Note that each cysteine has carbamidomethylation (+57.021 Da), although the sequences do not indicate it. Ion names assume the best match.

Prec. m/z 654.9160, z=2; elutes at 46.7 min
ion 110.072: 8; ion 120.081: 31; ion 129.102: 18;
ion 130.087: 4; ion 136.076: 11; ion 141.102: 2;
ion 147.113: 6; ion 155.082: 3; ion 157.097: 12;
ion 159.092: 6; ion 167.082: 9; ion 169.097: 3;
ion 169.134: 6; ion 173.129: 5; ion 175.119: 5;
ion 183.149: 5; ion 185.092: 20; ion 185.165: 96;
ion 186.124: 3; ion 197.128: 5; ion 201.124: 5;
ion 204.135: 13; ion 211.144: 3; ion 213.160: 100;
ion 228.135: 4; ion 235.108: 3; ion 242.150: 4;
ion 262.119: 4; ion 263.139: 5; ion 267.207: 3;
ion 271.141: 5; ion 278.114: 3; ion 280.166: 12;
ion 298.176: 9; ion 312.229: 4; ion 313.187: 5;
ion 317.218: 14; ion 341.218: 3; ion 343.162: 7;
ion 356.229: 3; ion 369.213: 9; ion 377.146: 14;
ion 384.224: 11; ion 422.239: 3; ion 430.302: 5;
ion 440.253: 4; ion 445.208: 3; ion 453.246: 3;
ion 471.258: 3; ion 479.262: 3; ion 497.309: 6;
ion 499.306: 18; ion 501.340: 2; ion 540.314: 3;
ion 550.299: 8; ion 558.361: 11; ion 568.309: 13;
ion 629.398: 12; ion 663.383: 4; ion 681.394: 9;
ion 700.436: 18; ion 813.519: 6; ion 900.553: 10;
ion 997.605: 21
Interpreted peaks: 147.113 = y1, 204.135 = y2, 317.218 = y3, 430.302 = y4, 501.340 = y5, 558.361 = y6, 629.398 = y7, 700.436 = y8, 813.519 = y9, 900.553 = y10, 997.605 = y11, 499.306 = y11^2, 213.160 = b2, 312.229 = b3, 129.102 = y1-H2O, 130.087 = y1-NH3, 186.124 = y2-H2O, 185.165 = a2, 157.097 = int PS-CO, 167.082 = int PS-H2O, 169.134 = int VP-CO, 173.129 = int SI-CO, 185.092 = int PS, 197.128 = int VP, 201.124 = int SI, 242.150 = int GAI, 271.141 = int AAGA, 280.166 = int PSI-H2O, 298.176 = int PSI, 313.187 = int IAAG, 369.213 = int PSIA, 440.253 = int PSIAA
Peptide call: VLVPSIAAGAIIGK (prob. 0.99)
Mods: none; Calculated mass: 1307.8177 Da; Share of listed intensity explained: 71%; Cleavages seen: 12 of 13; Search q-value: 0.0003; Precursor neutral mass: 1307.817 Da; Residues whose order the peaks leave open: V1-L2

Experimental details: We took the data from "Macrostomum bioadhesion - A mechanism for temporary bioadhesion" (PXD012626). Biological source: Macrostomum lignano. Conditions of this sample: strain: DV1. The peptides come from proteins digested with trypsin. Acquired on Q Exactive with HCD.